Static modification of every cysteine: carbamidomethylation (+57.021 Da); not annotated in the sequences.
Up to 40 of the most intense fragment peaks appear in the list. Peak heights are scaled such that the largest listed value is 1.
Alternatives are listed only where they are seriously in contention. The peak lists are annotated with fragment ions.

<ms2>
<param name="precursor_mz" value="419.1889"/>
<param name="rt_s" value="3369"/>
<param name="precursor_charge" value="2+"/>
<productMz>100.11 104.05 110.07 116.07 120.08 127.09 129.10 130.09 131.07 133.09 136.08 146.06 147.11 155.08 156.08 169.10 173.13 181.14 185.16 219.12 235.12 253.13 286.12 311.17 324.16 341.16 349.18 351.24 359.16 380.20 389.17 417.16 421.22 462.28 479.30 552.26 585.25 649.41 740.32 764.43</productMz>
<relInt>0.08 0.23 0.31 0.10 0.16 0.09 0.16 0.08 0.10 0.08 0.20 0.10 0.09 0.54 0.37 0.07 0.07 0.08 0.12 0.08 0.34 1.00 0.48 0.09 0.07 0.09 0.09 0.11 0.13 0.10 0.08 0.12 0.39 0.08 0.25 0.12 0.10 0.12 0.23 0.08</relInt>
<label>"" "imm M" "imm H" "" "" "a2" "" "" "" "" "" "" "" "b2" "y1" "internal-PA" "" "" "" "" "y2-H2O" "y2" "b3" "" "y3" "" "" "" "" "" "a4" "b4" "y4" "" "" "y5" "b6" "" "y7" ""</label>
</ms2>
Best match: PGMMPAPH (99%)
Modified residues: none; Elemental formula: C36H56N10O9S2; Calculated mass: 836.3673 Da; Precursor mass error: -4.9 ppm; Backbone bonds with an ion: 7 of 7

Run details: The sample was obtained from Homo sapiens. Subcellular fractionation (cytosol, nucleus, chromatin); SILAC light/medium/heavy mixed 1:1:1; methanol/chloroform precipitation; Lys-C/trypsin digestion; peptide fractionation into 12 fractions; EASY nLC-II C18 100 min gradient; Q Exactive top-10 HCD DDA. Dissociation method: HCD.